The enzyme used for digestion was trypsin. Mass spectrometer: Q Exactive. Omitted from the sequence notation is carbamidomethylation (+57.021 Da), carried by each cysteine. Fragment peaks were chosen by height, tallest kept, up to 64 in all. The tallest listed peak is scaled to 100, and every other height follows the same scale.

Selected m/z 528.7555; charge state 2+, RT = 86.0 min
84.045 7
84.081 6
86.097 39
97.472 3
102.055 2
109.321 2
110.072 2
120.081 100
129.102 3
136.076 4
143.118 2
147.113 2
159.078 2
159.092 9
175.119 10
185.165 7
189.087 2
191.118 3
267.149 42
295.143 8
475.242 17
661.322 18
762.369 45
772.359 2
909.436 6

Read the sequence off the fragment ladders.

The precursor ion (m/z 528.7555, charge 2+) has a neutral mass of 1055.496 Da.

y ions in order from the C-terminus, measured from water plus a proton (19.018):
y1 175.119: +156.101 = R
y3 475.242: +300.123 = a gap, perhaps H + Y, or N + W
y4 661.322: +186.080 = W
y5 762.369: +101.047 = T
y6 909.436: +147.067 = F
Delta (MH+ - last y): 147.07 = F

These steps get as far as FFTW[300.123 Da]R, leaving the gaps open.

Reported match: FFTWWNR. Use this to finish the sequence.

- WN: calculated 300.122, observed 300.123
Its calculated mass is 1055.498 Da, and the precursor gives 1055.496.

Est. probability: 0.99
Peaks accounted for:
y1 175.119
y3 475.242
y4 661.322
y5 762.369
y6 909.436
b2 295.143
a2 267.149
imm F 120.081
imm W 159.092